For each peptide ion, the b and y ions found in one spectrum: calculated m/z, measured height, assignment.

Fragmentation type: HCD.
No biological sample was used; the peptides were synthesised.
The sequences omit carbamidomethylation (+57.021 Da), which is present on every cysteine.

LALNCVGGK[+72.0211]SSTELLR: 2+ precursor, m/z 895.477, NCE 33
175.119 (19) [y1]
185.128 (16) [b2]
288.203 (5) [y2]
298.213 (6) [b3]
401.287 (6) [y3]
412.255 (8) [b4]
530.330 (2) [y4]
631.377 (4) [y5]
718.409 (11) [y6]
805.441 (27) [y7]
1005.557 (9) [y8]
1062.579 (21) [y9]
1119.600 (100) [y10]
1159.578 (4) [b11]
1218.669 (33) [y11]
1492.742 (11) [y13]
1605.827 (3) [y14]

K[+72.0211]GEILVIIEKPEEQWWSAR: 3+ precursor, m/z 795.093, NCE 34
175.119 (14) [y1]
258.145 (34) [b2]
333.188 (4) [y3]
387.187 (55) [b3]
500.271 (12) [b4]
519.267 (5) [y4]
594.775 (6) [y9++]
613.356 (5) [b5]
658.823 (10) [y10++]
705.347 (5) [y5]
712.424 (7) [b6]
723.344 (5) [y11++]
779.886 (10) [y12++]
825.508 (4) [b7]
833.405 (5) [y6]
836.428 (17) [y13++]
885.962 (10) [y14++]
942.504 (13) [y15++]
962.448 (8) [y7]
999.046 (5) [y16++]
1091.490 (5) [y8]
1092.078 (3) [y18++]
1188.543 (100) [y9]
1316.638 (13) [y10]
1445.681 (21) [y11]
1558.765 (14) [y12]
1671.849 (6) [y13]

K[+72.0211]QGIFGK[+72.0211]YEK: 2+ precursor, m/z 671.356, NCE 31
147.113 (63) [y1]
329.182 (50) [b2]
386.203 (51) [b3]
439.219 (50) [y3]
452.250 (4) [b7++]
499.287 (18) [b4]
639.335 (19) [y4]
646.356 (24) [b5]
696.356 (24) [y5]
843.425 (64) [y6]
956.509 (14) [y7]
1013.530 (100) [y8]
1195.599 (6) [b9]

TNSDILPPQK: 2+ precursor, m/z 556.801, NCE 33
147.113 (36) [y1]
216.098 (25) [b2]
275.171 (4) [y2]
303.130 (5) [b3]
372.224 (15) [y3]
418.157 (8) [b4]
469.277 (100) [y4]
531.241 (5) [b5]
582.361 (16) [y5]
695.445 (5) [y6]
810.472 (9) [y7]
897.504 (20) [y8]

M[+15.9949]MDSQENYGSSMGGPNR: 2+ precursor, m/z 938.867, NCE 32
175.119 (19) [y1]
279.083 (27) [b2]
289.162 (3) [y2]
386.215 (23) [y3]
394.110 (25) [b3]
443.236 (24) [y4]
481.142 (12) [b4]
500.258 (55) [y5]
513.227 (7) [y10++]
609.201 (3) [b5]
631.298 (22) [y6]
698.799 (3) [y13++]
718.330 (27) [y7]
738.243 (8) [b6]
805.362 (26) [y8]
862.384 (100) [y9]
1015.350 (4) [b8]
1025.447 (40) [y10]
1139.490 (37) [y11]
1268.532 (51) [y12]
1396.591 (13) [y13]
1483.623 (4) [y14]
1598.650 (47) [y15]

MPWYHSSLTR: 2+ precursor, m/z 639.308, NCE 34
175.119 (21) [y1]
229.101 (11) [b2]
276.167 (3) [y2]
350.690 (17) [y6++]
358.155 (4) [b5++]
389.251 (3) [y3]
415.180 (29) [b3]
432.222 (10) [y7++]
476.283 (12) [y4]
525.262 (20) [y8++]
563.315 (52) [y5]
573.788 (51) [y9++]
578.243 (5) [b4]
700.374 (95) [y6]
715.302 (2) [b5]
863.437 (100) [y7]
1049.516 (66) [y8]
1146.569 (29) [y9]

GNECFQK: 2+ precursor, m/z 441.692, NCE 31
147.113 (100) [y1]
172.072 (89) [b2]
275.171 (33) [y2]
291.639 (4) [y4++]
301.114 (51) [b3]
356.160 (5) [y5++]
413.182 (2) [y6++]
422.240 (64) [y3]
461.145 (4) [b4]
582.270 (72) [y4]
608.213 (5) [b5]
711.313 (81) [y5]
736.272 (3) [b6]
825.356 (1) [y6]

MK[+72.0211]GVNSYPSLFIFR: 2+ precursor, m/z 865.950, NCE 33
175.119 (29) [y1]
322.187 (8) [y2]
332.164 (37) [b2]
389.185 (52) [b3]
435.271 (8) [y3]
488.254 (9) [b4]
582.340 (9) [y4]
782.456 (5) [y6]
879.509 (100) [y7]
1042.572 (27) [y8]
1129.604 (33) [y9]
1243.647 (72) [y10]
1342.715 (13) [y11]
1399.737 (90) [y12]

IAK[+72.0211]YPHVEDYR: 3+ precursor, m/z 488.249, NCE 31
175.119 (15) [y1]
185.128 (24) [b2]
338.182 (100) [y2]
385.245 (5) [b3]
409.693 (18) [y6++]
453.209 (5) [y3]
458.220 (44) [y7++]
539.751 (13) [y8++]
548.308 (1) [b4]
582.252 (14) [y4]
639.809 (17) [y9++]
675.328 (38) [y10++]
681.320 (20) [y5]
782.420 (1) [b6]
818.379 (7) [y6]
915.432 (66) [y7]
1078.495 (18) [y8]
1125.557 (1) [b9]

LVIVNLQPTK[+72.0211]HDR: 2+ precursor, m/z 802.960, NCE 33
175.119 (14) [y1]
213.160 (60) [b2]
290.146 (2) [y2]
326.244 (32) [b3]
413.214 (4) [y6++]
425.312 (5) [b4]
427.205 (5) [y3]
539.355 (8) [b5]
590.807 (3) [y9++]
627.321 (2) [y4]
640.341 (4) [y10++]
652.439 (7) [b6]
696.883 (5) [y11++]
728.369 (3) [y5]
825.421 (100) [y6]
953.480 (29) [y7]
1066.564 (26) [y8]
1180.607 (55) [y9]
1279.675 (35) [y10]
1392.759 (13) [y11]

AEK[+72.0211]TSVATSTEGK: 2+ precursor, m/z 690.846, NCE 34
147.113 (68) [y1]
201.087 (12) [b2]
204.134 (100) [y2]
401.203 (23) [b3]
434.225 (12) [y4]
521.257 (10) [y5]
622.304 (11) [y6]
655.328 (18) [y12++]
693.341 (27) [y7]
792.410 (36) [y8]
879.442 (29) [y9]
980.490 (27) [y10]
1177.558 (54) [b11]
1180.606 (14) [y11]
1234.580 (14) [b12]